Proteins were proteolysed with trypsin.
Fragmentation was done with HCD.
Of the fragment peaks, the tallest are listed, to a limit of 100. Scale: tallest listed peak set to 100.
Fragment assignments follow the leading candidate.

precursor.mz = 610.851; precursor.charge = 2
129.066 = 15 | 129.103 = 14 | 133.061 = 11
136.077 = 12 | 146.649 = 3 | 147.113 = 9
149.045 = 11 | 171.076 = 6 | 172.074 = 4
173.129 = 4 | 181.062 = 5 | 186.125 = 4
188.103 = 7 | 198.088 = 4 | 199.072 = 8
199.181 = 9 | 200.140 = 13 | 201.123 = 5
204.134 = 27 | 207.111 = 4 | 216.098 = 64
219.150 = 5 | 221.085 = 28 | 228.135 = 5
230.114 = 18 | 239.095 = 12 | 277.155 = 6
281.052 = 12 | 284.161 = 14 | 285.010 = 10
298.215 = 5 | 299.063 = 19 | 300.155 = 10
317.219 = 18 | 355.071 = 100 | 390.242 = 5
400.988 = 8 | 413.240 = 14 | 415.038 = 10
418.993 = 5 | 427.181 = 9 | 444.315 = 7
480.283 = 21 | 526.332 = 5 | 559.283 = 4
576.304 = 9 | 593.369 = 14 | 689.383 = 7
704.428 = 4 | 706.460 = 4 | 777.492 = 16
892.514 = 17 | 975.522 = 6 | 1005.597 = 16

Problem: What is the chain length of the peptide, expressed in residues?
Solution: It contains 11 residues.

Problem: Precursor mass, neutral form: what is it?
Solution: Computed: 1219.687 Da. Method: (m/z − 1.00728) × 2.

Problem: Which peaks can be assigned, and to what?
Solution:
y1: 147.113
y2: 204.134
y3: 317.219
y4: 480.283
y5: 593.369
y6: 706.460
y7: 777.492
y8: 892.514
y9: 1005.597
b2: 216.098
y1-H2O: 129.103
y2-H2O: 186.125
b2-H2O: 198.088
b2-NH3: 199.072
b4-NH3: 427.181
a2: 188.103
int. ALL: 298.215
int. LDA: 300.155
int. LLY: 390.242
int. LDAL: 413.240
immonium Y: 136.077

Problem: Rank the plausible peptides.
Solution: TNLDALLYIGK
Posterior probability: 99%

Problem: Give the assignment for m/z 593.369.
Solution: Assignment for m/z 593.369: y5, i.e. the last 5 residues (LYIGK), charge 1+.

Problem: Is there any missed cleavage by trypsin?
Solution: No missed sites.